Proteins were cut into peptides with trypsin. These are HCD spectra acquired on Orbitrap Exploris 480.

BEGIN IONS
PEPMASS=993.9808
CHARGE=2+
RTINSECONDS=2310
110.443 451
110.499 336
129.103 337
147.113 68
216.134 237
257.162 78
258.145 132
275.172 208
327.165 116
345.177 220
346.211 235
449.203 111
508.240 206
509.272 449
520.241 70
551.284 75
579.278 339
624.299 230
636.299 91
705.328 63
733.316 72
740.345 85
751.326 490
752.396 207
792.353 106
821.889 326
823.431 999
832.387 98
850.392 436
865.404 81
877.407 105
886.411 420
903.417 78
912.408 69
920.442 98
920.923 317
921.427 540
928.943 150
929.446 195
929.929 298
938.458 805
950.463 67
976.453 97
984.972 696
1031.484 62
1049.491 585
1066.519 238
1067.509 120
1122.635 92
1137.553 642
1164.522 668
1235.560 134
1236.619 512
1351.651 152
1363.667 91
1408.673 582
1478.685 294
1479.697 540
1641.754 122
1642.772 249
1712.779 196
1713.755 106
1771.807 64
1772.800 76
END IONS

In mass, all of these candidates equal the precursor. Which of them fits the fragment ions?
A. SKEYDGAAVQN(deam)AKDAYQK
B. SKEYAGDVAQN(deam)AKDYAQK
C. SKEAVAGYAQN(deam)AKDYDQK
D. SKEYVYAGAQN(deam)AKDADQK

B fits best. Totals of matched b and y ions: 28 for A, 34 for B, 11 for C and 14 for D.

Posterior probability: 99%
Matched peaks:
823.43 y7
938.46 y8
984.97 precursor-18^2+
1164.52 b11
1137.55 y10
1049.49 b10
1408.67 y13
921.43 b9
1479.70 y14
1236.62 y11
751.33 b7
509.27 y4
850.39 b8
886.41 y16^2+
579.28 b5
129.10 y1-18
821.89 y15^2+
920.92 b17^2+
1478.69 b14
1642.77 y15
1066.52 y9
216.13 b2
346.21 y3
624.30 y5
345.18 b3
275.17 y2
752.40 y6
508.24 b4
1712.78 b16
1351.65 y12
1235.56 b12
258.15 y2-17
1641.75 b15
327.17 b3-18
877.41 y16-18^2+
832.39 b8-18
920.44 y8-18
636.30 b6
903.42 b9-18
257.16 y2-18
1772.80 y16 iso1
551.28 a5
733.32 b7-18
912.41 b17-17^2+
147.11 y1
950.46 y17^2+
1771.81 y16
1031.48 b10-18